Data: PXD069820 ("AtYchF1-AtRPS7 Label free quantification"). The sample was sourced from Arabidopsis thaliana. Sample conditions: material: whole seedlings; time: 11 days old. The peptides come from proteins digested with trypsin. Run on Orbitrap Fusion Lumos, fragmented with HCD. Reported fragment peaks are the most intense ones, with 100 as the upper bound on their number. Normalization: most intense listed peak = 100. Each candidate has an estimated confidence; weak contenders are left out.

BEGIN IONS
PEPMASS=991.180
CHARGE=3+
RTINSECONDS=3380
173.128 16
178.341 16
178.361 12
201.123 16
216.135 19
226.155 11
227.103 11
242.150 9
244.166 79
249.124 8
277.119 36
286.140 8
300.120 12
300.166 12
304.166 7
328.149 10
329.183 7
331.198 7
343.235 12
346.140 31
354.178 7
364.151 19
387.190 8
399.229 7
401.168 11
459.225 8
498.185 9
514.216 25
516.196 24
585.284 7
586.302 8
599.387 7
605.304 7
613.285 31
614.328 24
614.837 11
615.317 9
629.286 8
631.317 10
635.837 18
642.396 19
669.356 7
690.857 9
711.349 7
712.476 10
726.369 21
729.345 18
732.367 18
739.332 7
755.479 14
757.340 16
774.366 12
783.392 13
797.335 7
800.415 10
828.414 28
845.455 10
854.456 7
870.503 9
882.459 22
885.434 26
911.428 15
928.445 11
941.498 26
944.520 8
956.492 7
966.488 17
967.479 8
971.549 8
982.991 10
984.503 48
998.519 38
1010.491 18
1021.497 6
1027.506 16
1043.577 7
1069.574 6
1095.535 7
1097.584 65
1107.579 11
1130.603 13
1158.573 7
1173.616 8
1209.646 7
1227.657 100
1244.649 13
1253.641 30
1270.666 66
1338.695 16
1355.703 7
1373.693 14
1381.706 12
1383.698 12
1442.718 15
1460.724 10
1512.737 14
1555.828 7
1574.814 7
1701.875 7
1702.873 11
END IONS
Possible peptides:
  SKPETGEVIGVFESLQPSDTDLGAK(+43.01)VPK 0.90
Modifications: carbamylation on K25 | Molecular formula: C130H211N33O46 | Bond coverage: 17 of 27 | Measured neutral mass: 2970.518 Da | Residues the ladder does not order: S1-K2, P3-E7, L15-Q16, S18-D19, G23-K25, P27-K28
Fragment matches: [(244.166, "y2"), (343.235, "y3"), (642.396, "y6"), (755.479, "y7"), (870.503, "y8"), (971.549, "y9"), (1173.616, "y11"), (1270.666, "y12"), (635.837, "y12(2+)"), (216.135, "b2"), (729.345, "b7"), (828.414, "b8"), (941.498, "b9"), (998.519, "b10"), (1097.584, "b11"), (1244.649, "b12"), (1373.693, "b13"), (1460.724, "b14"), (1701.875, "b16"), (226.155, "y2-H2O"), (1253.641, "y12-NH3"), (1381.706, "y13-NH3"), (690.857, "y13-H2O(2+)"), (1442.718, "b14-H2O"), (800.415, "a8"), (242.150, "internal LGA"), (286.140, "internal GEV"), (300.120, "internal PSD"), (300.166, "internal GAK(+43.01)"), (304.166, "internal GVF"), (328.149, "internal PET"), (329.183, "internal SLQ"), (346.140, "internal FES-H2O"), (364.151, "internal FES"), (387.190, "internal TGEV"), (401.168, "internal PSDT"), (514.216, "internal PETGE"), (516.196, "internal PSDTD"), (613.285, "internal PETGEV"), (1702.873, "b16+i")]